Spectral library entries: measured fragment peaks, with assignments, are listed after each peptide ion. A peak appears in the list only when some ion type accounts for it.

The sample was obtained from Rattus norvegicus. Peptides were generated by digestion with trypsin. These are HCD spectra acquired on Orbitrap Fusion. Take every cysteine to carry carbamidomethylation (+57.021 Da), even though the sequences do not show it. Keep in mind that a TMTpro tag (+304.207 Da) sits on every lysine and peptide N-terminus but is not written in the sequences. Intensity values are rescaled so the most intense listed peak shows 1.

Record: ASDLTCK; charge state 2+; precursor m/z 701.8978
1027.541, 0.11 <y6>; 952.475, 0.04 <b6>; 940.507, 0.08 <y5>; 934.463, 0.02 <b6-H2O>; 924.478, 0.07 <a6>
825.482, 0.28 <y4>; 807.471, 0.03 <y4-H2O>; 792.442, 0.18 <b5>; 774.432, 0.08 <b5-H2O>; 712.397, 0.31 <y3>
691.394, 0.33 <b4>; 663.398, 0.06 <a4>; 611.350, 0.44 <y2>; 578.310, 1.00 <b3>; 560.298, 0.05 <b3-H2O>
463.283, 0.14 <b2>; 451.319, 0.47 <y1>; 435.289, 0.03 <a2>; 376.251, 0.53 <b1>; 348.256, 0.27 <a1>
305.214, 0.47 <cleaved tag>
Probability: 99%

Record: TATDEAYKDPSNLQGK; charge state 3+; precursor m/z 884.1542
1603.845, 0.10 <b9>; 1585.827, 0.04 <b9-H2O>; 1488.812, 0.04 <b8>; 1162.638, 0.12 <y8>; 1056.515, 0.19 <b7>
1047.611, 1.00 <y7>; 1030.584, 0.16 <y7-NH3>; 1029.595, 0.05 <y7-H2O>; 1028.517, 0.07 <a7>; 1008.036, 0.03 <b13++>
979.541, 0.03 <y12++>; 951.484, 0.06 <b12++>; 950.556, 0.07 <y6>; 893.454, 0.30 <b6>; 865.458, 0.04 <a6>
863.527, 0.14 <y5>; 822.416, 0.30 <b5>; 802.426, 0.55 <b9++>; 794.419, 0.07 <a5>; 793.423, 0.03 <b9-H2O++>
782.437, 0.11 <int AYKD>; 749.482, 0.18 <y4>; 744.914, 0.10 <b8++>; 711.400, 0.09 <int YKD>; 693.373, 0.69 <b4>
636.399, 0.26 <y3>; 619.373, 0.21 <y3-NH3>; 618.388, 0.05 <y3-H2O>; 578.346, 0.13 <b3>; 560.335, 0.03 <b3-H2O>
550.352, 0.03 <a3>; 548.336, 0.12 <int KD>; 540.277, 0.08 <int PSNLQ>; 508.341, 0.83 <y2>; 477.299, 0.18 <b2>
459.288, 0.05 <b2-H2O>; 451.319, 0.32 <y1>; 412.218, 0.06 <int PSNL>; 406.262, 0.36 <b1>; 378.267, 0.09 <a1>
315.166, 0.04 <int SNL>; 305.214, 0.42 <cleaved tag>; 299.134, 0.08 <int PSN>; 136.076, 0.03 <imm. Y>
Probability: 99%

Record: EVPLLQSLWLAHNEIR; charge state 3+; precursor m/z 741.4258
1479.799, 0.02 <y12>; 1366.718, 0.04 <y11>; 1238.663, 0.08 <y10>; 1151.627, 0.08 <y9>; 1053.625, 0.06 <b7-H2O>
1038.546, 0.20 <y8>; 984.603, 0.03 <b6>; 856.545, 0.23 <b5>; 852.468, 0.28 <y7>; 828.549, 0.02 <a5>
743.461, 0.88 <b4>; 739.384, 0.36 <y6>; 722.356, 0.02 <y6-NH3>; 715.468, 0.14 <a4>; 668.346, 0.16 <y5>
651.320, 0.04 <y5-NH3>; 630.377, 0.07 <b3>; 533.325, 1.00 <b2>; 531.288, 0.11 <y4>; 515.314, 0.02 <b2-H2O>
514.262, 0.03 <y4-NH3>; 505.330, 0.09 <a2>; 494.235, 0.03 <int HNEI>; 452.285, 0.02 <int PLLQ>; 452.189, 0.04 <int AHNE>
434.257, 0.44 <b1>; 417.244, 0.03 <y3>; 406.261, 0.05 <a1>; 381.151, 0.02 <int HNE>; 370.195, 0.03 <y6++>
363.141, 0.02 <int HNE-H2O>; 357.176, 0.02 <int NEI>; 334.677, 0.04 <y5++>; 329.182, 0.04 <int LQS>; 324.228, 0.03 <int PLL>
323.146, 0.03 <int AHN>; 322.187, 0.02 <int LAH>; 311.171, 0.12 <int LQS-H2O>; 305.214, 0.13 <cleaved tag>; 300.170, 0.03 <int LW>
288.202, 0.27 <y2>; 272.175, 0.05 <int LW-CO>; 271.176, 0.03 <y2-NH3>; 252.109, 0.04 <int HN>; 244.093, 0.03 <int NE>
242.150, 0.06 <int LQ>; 216.098, 0.05 <int QS>; 211.144, 0.07 <int PL>; 209.103, 0.08 <int AH>; 201.123, 0.03 <int SL>
198.087, 0.12 <int QS-H2O>; 183.149, 0.06 <int PL-CO>; 175.119, 0.15 <y1>; 159.092, 0.26 <imm. W>; 158.092, 0.04 <y1-NH3>
Probability: 99%